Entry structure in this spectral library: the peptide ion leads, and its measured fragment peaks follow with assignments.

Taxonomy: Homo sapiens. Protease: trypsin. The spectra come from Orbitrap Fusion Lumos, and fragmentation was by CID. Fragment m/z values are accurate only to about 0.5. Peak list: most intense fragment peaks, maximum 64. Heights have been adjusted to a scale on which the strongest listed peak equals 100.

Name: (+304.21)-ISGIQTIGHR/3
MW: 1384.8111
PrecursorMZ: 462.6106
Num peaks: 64
175.10 4 y1
241.93 4
264.34 6
272.67 3
292.18 6 y5 2+
312.17 6 y2
324.16 8
338.42 18
347.06 17 y6-H2O 2+
347.84 15
356.27 12 y6 2+
369.22 53 y3
370.32 9 y3 isotope
388.34 3
389.42 3
402.23 5 b5 2+
403.80 6
408.70 3
413.51 3
418.46 11
422.18 11
425.69 9
426.59 20
427.45 3
429.92 4
432.80 3
434.14 5
438.58 3
441.69 5
443.87 31 b6-H2O 2+
447.06 3
447.89 6
451.12 37
452.78 33 b6 2+
453.98 9
455.95 7
456.63 100 precursor-H2O 3+
457.44 5
482.12 24 y4
500.23 12 b7-H2O 2+
501.04 3
505.17 5 b2
533.29 5
534.28 6 a3
535.23 4
553.38 3
561.15 3
562.22 51 b3
563.31 10 b3 isotope
564.93 3
583.20 52 y5
584.16 8 y5 isotope
606.17 9 b9 2+
614.46 4
615.77 14
675.34 35 b4
676.38 5 b4 isotope
693.36 3
694.31 7 y6-NH3
711.29 20 y6
769.26 4
803.55 6 b5
886.45 4 b6-H2O
904.38 4 b6
Chance of being right: 99%